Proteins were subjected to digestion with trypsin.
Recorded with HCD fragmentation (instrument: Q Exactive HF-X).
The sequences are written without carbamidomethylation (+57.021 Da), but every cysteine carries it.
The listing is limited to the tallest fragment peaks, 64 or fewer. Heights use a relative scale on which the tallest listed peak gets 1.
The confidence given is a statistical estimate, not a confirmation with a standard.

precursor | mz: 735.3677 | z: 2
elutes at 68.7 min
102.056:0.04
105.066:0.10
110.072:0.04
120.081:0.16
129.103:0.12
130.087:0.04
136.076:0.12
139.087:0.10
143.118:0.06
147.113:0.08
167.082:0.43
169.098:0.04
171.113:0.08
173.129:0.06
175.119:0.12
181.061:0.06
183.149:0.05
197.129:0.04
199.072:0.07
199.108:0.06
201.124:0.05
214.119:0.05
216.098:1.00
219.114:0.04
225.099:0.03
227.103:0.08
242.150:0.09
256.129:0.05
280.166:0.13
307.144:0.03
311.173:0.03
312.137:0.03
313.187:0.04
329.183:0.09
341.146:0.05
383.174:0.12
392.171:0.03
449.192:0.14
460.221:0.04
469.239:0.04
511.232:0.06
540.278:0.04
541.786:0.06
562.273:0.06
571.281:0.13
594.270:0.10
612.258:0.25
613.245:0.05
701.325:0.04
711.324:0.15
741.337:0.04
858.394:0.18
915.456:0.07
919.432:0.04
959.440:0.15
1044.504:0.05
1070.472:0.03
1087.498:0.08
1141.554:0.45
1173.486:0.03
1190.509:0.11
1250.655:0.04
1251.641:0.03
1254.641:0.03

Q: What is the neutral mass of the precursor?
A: 1468.721 Da, which is the difference m/z − 1.00728 multiplied by 2.

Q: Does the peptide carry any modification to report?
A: No reportable modification.

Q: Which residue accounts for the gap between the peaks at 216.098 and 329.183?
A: Peak-to-peak difference 113.085; matches leucine or isoleucine (L/I), residue mass 113.084.

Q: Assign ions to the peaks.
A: y1 (175.119); y5 (701.325); y7 (915.456); y8 (1044.504); y9 (1141.554); y9++ (571.281); y10 (1254.641); b2 (216.098); b3 (329.183); y9-H2O++ (562.273); b2-NH3 (199.072); b3-H2O (311.173); imm E (102.056); imm F (120.081); imm Y (136.076)

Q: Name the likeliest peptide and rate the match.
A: SQIPETLESFYR
Estimated confidence: 99%

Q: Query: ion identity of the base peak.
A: Identity of m/z 216.098: b2 - the first 2 residues (SQ), charge 1+.

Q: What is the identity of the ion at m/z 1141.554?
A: m/z 1141.554, ion y9, the last 9 residues (PETLESFYR), charge 1+.

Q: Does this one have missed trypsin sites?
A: Zero missed sites.